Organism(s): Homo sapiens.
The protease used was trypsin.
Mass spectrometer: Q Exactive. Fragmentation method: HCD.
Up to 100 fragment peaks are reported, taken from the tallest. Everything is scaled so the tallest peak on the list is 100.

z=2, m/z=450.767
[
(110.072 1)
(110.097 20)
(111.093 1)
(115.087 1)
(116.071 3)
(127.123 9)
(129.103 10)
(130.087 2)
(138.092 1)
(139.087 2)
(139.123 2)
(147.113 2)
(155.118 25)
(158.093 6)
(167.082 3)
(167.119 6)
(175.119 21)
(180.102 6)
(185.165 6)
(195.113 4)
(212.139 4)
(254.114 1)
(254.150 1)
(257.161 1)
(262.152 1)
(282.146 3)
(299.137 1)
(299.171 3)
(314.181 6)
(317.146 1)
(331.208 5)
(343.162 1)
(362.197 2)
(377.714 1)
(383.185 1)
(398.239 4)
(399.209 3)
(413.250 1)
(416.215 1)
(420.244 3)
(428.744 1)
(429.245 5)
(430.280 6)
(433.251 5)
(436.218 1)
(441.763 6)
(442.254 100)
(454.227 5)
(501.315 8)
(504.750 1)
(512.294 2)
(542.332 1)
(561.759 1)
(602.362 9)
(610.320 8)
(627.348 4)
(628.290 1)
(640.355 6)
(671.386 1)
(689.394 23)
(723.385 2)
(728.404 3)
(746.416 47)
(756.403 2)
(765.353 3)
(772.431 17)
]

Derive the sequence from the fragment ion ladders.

Neutral mass 899.519 Da (precursor m/z 450.767, 2+).

Series: y; read from: C-terminus; start: water plus a proton (19.018):
y1 175.119: +156.101 = R
y(n) 331.208: +156.089 = tentatively R, or G + V, order unknown
y(n) 430.280: +99.072 = V
y(n) 501.315: +71.035 = A
y(n) 602.362: +101.047 = T
y(n) 689.394: +87.032 = S
y(n) 746.416: +57.022 = G
The gap from the last y ion to the whole peptide (MH+) is 154.11, which corresponds to K with the terminal +26.02

Reading from the N-terminal end, the b series starts at a proton (1.007):
b1 155.118: +154.111 = K with the terminal +26.02
b2 212.139: +57.021 = G
b3 299.171: +87.032 = S
b(n) 627.348: +328.177 = a gap of unknown composition
MH+ - H2O - last b ion: 255.17 = tentatively R + V, order unknown

Given the precursor mass, the b ion at 627.348 and the y ion at 331.208 break bonds that are 57.02 apart: G
Given the precursor mass, the b ion at 627.348 and the y ion at 175.119 break bonds that are 99.07 apart: V

The peptide [+26.0157]-KGSTAVGVR is the match, with a theoretical mass of 899.519 Da.

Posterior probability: 0.90
Ion assignments: 175.12: y1 | 331.21: y3 | 430.28: y4 | 501.32: y5 | 602.36: y6 | 689.39: y7 | 746.42: y8 | 155.12: b1 | 212.14: b2 | 299.17: b3 | 627.35: b7 | 158.09: y1-NH3 | 257.16: y2-NH3 | 413.25: y4-NH3 | 671.39: y7-H2O | 728.40: y8-H2O | 195.11: b2-NH3 | 282.15: b3-NH3 | 454.23: b5-NH3 | 610.32: b7-NH3 | 127.12: a1 | 441.76: precursor-H2O^2 | 442.25: precursor-NH3^2 | 317.15: GSTA internal